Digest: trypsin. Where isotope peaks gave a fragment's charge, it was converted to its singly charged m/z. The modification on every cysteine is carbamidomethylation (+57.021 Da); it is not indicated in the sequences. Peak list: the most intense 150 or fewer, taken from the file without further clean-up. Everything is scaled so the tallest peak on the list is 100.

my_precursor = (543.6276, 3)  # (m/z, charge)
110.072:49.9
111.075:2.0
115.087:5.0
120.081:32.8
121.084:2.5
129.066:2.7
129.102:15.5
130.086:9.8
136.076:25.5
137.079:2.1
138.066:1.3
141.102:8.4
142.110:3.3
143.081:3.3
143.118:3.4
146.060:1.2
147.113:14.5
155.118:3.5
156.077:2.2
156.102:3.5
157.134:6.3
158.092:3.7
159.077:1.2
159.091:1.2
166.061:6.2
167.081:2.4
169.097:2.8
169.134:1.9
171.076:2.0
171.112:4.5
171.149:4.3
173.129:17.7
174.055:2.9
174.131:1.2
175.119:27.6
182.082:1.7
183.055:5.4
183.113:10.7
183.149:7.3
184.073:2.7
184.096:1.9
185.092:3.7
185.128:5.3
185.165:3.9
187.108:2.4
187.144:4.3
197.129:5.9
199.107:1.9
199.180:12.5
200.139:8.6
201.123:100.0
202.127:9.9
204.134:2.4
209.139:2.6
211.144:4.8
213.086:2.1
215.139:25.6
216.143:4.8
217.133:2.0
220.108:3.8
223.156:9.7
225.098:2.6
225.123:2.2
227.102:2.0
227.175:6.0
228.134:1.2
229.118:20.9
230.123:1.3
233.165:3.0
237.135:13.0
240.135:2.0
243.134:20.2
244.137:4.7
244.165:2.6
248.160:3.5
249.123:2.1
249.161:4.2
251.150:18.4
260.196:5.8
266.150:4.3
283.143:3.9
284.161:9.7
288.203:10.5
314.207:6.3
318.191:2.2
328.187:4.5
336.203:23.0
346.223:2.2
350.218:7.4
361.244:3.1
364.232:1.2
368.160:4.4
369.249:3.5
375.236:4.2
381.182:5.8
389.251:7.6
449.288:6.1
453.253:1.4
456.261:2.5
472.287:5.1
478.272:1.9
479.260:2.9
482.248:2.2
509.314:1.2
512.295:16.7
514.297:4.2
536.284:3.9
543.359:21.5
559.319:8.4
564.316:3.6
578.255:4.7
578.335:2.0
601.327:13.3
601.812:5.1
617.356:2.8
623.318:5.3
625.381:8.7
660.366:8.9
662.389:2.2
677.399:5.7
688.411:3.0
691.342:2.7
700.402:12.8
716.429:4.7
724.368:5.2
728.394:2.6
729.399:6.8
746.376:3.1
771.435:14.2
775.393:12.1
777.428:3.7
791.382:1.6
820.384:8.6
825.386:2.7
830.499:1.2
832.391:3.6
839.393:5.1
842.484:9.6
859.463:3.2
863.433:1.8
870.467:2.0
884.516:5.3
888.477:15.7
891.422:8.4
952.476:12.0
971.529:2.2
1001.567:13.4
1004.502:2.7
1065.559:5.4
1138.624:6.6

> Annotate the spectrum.
| m/z | ion |
|---|---|
| 175.119 | y1 |
| 288.203 | y2 |
| 389.251 | y3 |
| 536.284 | y4 |
| 623.318 | y5 |
| 724.368 | y6 |
| 839.393 | y7 |
| 952.476 | y8 |
| 1065.559 | y9 |
| 601.812 | y10^2 |
| 229.118 | b2 |
| 328.187 | b3 |
| 564.316 | b5 |
| 677.399 | b6 |
| 453.253 | b8^2 |
| 158.092 | y1-17 |
| 472.287 | y4-64 |
| 559.319 | y5-64 |
| 660.366 | y6-64 |
| 775.393 | y7-64 |
| 888.477 | y8-64 |
| 1001.567 | y9-64 |
| 1138.624 | y10-64 |
| 201.123 | a2 |
| 336.203 | int(VVH) |
| 350.218 | int(VHL) |
| 364.232 | int(HLL) |
| 449.288 | int(LVVH) |
| 479.260 | int(HLLD) |
| 110.072 | Imm-H |
| 111.075 | Imm-H iso1 |
| 202.127 | a2 iso1 |
| 230.123 | b2 iso1 |

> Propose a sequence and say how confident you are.
DLVVHLLDTSM(ox)TLR, 0.99